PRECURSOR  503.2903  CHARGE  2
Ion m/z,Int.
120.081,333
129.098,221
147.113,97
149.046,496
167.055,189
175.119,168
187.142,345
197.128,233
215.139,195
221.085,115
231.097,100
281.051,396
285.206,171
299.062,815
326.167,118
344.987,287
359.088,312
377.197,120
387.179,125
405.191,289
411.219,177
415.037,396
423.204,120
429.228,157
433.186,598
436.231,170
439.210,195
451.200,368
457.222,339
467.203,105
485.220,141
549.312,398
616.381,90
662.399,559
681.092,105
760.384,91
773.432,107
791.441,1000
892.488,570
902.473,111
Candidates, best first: {"LTEILNFR": 0.50, "LTELLNFR": 0.50}
Annotated peaks (best match): {"imm. F": 120.081, "y1": 175.119, "a2": 187.142, "b2-18": 197.128, "b2": 215.139, "b3-18": 326.167, "y3": 436.231, "y4": 549.312, "y5": 662.399, "y6-18": 773.432, "y6": 791.441, "y7": 892.488}

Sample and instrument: Digestion protease: trypsin.